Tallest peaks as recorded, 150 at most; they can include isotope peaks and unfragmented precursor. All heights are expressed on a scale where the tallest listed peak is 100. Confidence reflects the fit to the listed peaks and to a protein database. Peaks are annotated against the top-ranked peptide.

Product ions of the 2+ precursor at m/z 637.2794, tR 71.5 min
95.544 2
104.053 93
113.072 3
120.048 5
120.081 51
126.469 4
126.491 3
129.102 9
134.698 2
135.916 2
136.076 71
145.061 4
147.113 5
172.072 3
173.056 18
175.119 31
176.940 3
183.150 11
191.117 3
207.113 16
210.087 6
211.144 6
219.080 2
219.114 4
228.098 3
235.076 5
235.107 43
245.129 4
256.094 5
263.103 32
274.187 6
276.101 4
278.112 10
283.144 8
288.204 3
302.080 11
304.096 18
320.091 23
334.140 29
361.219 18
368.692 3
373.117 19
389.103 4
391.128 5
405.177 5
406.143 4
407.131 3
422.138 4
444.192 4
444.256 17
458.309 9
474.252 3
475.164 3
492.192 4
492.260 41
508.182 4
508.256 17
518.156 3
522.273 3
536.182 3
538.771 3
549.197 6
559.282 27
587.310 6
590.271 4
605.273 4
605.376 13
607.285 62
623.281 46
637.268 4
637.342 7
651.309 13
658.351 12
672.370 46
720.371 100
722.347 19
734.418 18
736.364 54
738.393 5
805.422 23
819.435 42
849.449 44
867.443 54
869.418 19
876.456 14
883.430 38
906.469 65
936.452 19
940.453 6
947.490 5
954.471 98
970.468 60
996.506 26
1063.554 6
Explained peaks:
* 175.119 = y1 +R
* 274.187 = y2 +V
* 361.219 = y3 +S
* 492.260 = y4 +M
* 607.285 = y5 +D
* 720.371 = y6 +L
* 867.443 = y7 +F
* 954.471 = y8 +S
* 173.056 = b2 +DG
* 320.091 = b3 +M[Oxidation]
* 474.252 = y4-H2O
* 256.094 = b3-CH4SO
* 302.080 = b3-H2O
* 536.182 = b5-H2O
* 145.061 = a2
* 104.053 = immonium M
* 120.081 = immonium F
Peptide call: DGM[Oxidation]SFLDMSVR - 0.60; DGMSFLDM[Oxidation]SVR - 0.35
The peaks do not settle the modification site.
Protein's organism: Sordaria macrospora
Further peaks fit a co-eluting peptide: GGYFDEFGIIR [z=2] - b3 278.112, y2 288.204, y4 458.309, y5 605.376, y6 734.418, y7 849.449

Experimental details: Taxonomy: Sordaria macrospora. Sample details: strain: R19027 (wild type); genotype: wild type; genome: PRJNA391581; material: mycelium; time: 7 days; medium: BMM liquid medium; method: trypsin digestion, pH 8. The digesting enzyme was trypsin.